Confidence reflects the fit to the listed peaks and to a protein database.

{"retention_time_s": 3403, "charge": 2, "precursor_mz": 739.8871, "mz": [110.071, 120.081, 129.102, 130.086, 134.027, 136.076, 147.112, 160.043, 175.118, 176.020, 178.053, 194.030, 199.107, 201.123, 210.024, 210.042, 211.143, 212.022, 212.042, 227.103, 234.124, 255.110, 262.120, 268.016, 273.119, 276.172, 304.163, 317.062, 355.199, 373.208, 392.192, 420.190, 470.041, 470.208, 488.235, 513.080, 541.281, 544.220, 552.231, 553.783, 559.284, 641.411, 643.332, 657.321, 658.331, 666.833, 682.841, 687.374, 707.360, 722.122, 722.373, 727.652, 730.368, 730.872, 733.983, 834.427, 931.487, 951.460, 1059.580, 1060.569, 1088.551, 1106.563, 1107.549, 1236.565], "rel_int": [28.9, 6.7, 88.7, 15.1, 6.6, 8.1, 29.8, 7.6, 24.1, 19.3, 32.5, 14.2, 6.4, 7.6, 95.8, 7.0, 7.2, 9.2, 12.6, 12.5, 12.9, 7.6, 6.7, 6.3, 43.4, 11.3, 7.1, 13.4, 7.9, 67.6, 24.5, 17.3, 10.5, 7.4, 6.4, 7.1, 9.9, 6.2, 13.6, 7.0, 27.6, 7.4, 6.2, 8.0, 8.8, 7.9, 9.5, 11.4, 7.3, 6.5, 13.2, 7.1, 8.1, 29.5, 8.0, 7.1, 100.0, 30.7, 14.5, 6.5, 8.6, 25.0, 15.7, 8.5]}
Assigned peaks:
  120.081 imm. F
  129.102 y1-H2O
  130.086 y1-NH3
  147.112 y1
  255.110 b3-H2O
  273.119 b3
  355.199 y3-H2O
  373.208 y3
  392.192 a4
  420.190 b4
  488.235 y4
  553.783 b10(2+)
  559.284 int. PFAKD
  666.833 b12(2+)
  687.374 y6
  730.872 prec-H2O(2+)
  834.427 y7
  931.487 y8
  1059.580 y9
  1088.551 b10-H2O
  1106.563 b10
Top candidate: ASNFKPFAKDPEK - 0.99
Modified residues: none
Monoisotopic mass: 1477.7565 Da
Error: +2.1 ppm
Intensity explained: 50%
Backbone bonds with an ion: 8 of 12
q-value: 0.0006
From protein: G patch domain-containing protein 1 (GPATCH1, Q9BRR8)
Residues: 500-512
Protein's organism: Homo sapiens
Observed mass: 1477.760 Da

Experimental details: Species listed for the study: Homo sapiens and Mus musculus. Proteolytic enzyme: trypsin. The mass spectrometer used for acquisition was Q Exactive.